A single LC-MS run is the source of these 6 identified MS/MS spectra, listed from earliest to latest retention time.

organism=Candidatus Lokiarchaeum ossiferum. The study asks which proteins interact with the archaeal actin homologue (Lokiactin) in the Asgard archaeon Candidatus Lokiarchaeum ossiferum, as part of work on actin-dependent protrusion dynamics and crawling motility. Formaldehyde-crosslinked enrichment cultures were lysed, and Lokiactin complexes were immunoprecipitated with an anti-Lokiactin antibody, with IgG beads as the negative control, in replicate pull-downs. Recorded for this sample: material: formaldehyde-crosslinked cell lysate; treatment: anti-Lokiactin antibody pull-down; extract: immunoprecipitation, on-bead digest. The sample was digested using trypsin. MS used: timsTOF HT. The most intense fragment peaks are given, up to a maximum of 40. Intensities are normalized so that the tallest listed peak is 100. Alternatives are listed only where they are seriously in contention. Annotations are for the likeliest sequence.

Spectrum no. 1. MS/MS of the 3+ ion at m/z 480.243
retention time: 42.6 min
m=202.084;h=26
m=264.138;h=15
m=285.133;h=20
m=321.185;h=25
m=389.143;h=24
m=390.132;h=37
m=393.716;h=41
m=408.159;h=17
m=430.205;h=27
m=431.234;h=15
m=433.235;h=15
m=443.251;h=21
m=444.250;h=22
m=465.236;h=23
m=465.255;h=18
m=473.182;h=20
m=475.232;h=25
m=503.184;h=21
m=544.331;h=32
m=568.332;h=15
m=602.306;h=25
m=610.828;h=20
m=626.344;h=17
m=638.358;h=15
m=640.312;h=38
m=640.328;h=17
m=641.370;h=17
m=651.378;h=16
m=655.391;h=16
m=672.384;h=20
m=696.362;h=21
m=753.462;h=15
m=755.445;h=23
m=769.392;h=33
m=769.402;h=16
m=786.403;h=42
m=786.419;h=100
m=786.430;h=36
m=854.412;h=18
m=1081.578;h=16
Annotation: 264.138 -> a2; 389.143 -> b3-H2O; 390.132 -> b3-NH3; 393.716 -> y7^2+; 431.234 -> y3; 443.251 -> y8^2+; 544.331 -> y4; 672.384 -> y5; 769.402 -> y7-NH3; 786.430 -> y7
Matches: {"QYDFVGGQLHFK": "very likely"}

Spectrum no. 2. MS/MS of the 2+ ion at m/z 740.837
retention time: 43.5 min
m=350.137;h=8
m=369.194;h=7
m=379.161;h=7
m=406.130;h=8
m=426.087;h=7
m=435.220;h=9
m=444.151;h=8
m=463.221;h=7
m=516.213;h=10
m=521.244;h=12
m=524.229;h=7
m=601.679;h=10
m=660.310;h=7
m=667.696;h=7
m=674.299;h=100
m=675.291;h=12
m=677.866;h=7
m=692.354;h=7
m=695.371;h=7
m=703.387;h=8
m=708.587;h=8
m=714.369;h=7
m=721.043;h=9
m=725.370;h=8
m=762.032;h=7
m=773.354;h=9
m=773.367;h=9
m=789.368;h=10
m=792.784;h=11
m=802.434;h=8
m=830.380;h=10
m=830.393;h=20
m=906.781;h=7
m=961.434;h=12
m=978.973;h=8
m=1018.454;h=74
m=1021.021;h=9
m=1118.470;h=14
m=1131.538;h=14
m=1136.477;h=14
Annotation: 350.137 -> b3; 463.221 -> b4; 674.299 -> y6; 773.367 -> y7; 789.368 -> b8-H2O; 830.393 -> y8; 961.434 -> y9; 1018.454 -> y10; 1131.538 -> y11
Matches: {"DSFIGMGVPDEDAK": "very likely"}

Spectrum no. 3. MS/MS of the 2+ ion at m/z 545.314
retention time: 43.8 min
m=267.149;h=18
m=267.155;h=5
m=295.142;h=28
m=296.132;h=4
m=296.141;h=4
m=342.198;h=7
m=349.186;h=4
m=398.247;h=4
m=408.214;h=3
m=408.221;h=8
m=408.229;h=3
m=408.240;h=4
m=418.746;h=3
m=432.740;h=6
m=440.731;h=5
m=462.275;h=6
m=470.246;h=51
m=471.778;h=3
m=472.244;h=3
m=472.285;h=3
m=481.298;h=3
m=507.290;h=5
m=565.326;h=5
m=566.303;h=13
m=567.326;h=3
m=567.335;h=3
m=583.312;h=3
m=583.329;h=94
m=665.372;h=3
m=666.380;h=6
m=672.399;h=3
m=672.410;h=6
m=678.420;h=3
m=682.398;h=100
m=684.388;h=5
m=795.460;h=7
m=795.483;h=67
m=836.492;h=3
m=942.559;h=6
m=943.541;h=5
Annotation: 267.149 -> a2; 295.142 -> b2; 296.132 -> internal GHT; 398.247 -> y7^2+; 408.229 -> b3; 470.246 -> y4; 471.778 -> y8^2+; 507.290 -> b4; 565.326 -> y5-H2O; 566.303 -> y5-NH3; 583.329 -> y5; 665.372 -> y6-NH3; 682.398 -> y6; 795.483 -> y7; 942.559 -> y8
Matches: {"FFIVLGHTR": "near certain"}

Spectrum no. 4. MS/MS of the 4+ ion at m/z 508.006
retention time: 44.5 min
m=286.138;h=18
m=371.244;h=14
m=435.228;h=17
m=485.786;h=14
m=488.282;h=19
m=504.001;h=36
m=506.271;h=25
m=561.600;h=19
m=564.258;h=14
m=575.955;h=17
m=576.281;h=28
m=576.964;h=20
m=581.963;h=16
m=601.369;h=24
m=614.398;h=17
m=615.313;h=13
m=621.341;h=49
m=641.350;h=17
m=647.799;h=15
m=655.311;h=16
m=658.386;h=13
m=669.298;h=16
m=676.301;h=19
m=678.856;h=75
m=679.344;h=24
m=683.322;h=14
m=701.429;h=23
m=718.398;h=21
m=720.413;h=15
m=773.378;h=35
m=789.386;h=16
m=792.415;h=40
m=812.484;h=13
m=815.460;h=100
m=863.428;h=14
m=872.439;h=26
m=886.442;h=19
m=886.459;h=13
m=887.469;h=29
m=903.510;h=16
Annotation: 435.228 -> y3; 506.271 -> y4; 581.963 -> y14^3+; 621.341 -> y10^2+; 655.311 -> b10^2+; 678.856 -> y11^2+; 720.413 -> y6; 789.386 -> b13-NH3^2+; 792.415 -> y13^2+; 863.428 -> y14-H2O^2+; 872.439 -> y14^2+
Matches: {"WVC[Carbamidomethyl]NLDHIRDTIAYPR": "very likely"}

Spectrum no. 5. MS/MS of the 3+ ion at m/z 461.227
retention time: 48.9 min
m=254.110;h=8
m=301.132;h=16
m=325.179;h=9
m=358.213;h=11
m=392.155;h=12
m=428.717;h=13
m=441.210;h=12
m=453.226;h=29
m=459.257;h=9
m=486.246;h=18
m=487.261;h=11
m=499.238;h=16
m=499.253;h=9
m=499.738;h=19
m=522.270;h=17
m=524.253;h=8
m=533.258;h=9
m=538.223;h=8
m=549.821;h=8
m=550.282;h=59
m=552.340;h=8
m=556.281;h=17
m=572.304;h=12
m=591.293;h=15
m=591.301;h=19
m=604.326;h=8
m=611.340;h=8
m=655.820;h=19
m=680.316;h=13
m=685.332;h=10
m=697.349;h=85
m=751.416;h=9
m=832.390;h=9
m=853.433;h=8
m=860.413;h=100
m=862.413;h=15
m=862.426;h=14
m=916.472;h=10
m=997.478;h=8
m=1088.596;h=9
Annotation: 254.110 -> b3-H2O; 301.132 -> internal HY; 453.226 -> y3; 499.238 -> y7^2+; 499.738 -> y7^2+ isotope; 522.270 -> b5; 533.258 -> y4-NH3; 550.282 -> y4; 591.301 -> y9^2+; 655.820 -> y10^2+; 680.316 -> y5-NH3; 685.332 -> b6; 697.349 -> y5; 832.390 -> b7; 860.413 -> y6; 997.478 -> y7
Matches: {"AEALHYFPMFR": "near certain"}

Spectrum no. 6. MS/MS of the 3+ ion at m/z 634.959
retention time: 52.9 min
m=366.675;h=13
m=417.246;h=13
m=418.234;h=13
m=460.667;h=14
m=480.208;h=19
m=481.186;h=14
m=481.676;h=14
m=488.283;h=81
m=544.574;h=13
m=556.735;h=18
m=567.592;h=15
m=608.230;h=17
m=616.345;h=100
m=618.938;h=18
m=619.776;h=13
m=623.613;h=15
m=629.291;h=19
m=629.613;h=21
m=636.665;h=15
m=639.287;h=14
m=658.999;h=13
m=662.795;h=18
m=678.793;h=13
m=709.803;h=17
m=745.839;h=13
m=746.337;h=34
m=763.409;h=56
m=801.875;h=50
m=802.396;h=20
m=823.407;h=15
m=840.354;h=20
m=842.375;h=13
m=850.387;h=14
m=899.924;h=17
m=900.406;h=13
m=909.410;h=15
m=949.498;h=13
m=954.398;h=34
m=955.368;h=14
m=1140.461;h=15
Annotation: 417.246 -> y3; 488.283 -> y4; 616.345 -> y5; 629.291 -> precursor-NH3^3+; 709.803 -> y11^2+; 763.409 -> y6; 801.875 -> y13^2+; 949.498 -> y7; 954.398 -> b8; 1140.461 -> b9
Matches: {"NWLAHDGC[Carbamidomethyl]WFQAIER": "near certain"}